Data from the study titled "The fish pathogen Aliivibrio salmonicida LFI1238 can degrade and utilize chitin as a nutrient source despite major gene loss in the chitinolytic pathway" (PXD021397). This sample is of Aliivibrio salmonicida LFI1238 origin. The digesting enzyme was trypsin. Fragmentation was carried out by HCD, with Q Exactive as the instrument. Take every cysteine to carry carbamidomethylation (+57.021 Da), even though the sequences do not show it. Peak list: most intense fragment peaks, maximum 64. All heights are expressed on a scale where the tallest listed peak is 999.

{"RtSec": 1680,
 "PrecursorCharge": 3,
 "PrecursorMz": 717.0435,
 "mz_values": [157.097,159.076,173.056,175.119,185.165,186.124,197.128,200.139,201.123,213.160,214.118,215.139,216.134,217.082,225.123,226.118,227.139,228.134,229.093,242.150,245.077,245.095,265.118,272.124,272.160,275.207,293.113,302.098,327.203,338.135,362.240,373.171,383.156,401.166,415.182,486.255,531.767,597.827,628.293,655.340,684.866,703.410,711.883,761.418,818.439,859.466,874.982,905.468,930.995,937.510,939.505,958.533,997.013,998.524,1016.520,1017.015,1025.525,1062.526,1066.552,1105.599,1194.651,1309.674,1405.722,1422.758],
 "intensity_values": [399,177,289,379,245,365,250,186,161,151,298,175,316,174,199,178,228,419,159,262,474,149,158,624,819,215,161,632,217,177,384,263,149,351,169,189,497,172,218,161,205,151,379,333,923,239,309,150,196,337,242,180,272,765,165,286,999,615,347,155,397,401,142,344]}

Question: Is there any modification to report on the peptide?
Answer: No, none.

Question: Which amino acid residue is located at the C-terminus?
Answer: K (lysine).

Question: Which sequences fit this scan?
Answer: {"VGDEINVLDKESFNNLSKK": "99%"}

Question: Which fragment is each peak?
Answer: 157.10 (b2), 173.06 (internal-GD), 185.17 (internal-VL-CO), 186.12 (internal-NV-CO), 200.14 (internal-IN-CO), 201.12 (internal-LS), 213.16 (internal-VL), 214.12 (internal-NV), 216.13 (internal-SK), 217.08 (internal-ES), 228.13 (internal-IN), 229.09 (internal-NN), 245.08 (internal-DE), 272.12 (b3), 275.21 (y2), 302.10 (internal-GDE), 327.20 (internal-INV), 362.24 (y3), 373.17 (a4), 383.16 (b4-H2O), 401.17 (b4), 415.18 (internal-GDEI), 486.26 (internal-LDKE), 597.83 (y10++), 628.29 (b6), 655.34 (y11++), 703.41 (y6), 711.88 (y12++), 761.42 (y13++), 818.44 (y14++), 874.98 (y15++), 931.00 (y16-NH3++), 937.51 (y8), 939.51 (y16++), 997.01 (y17++), 1016.52 (y18-H2O++), 1017.02 (y18-NH3++), 1025.53 (y18++), 1066.55 (y9), 1194.65 (y10), 1309.67 (y11), 1405.72 (y12-NH3), 1422.76 (y12)

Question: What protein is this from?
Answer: Exported protein (VSAL_I0883, B6EHY9), residues 25 to 43.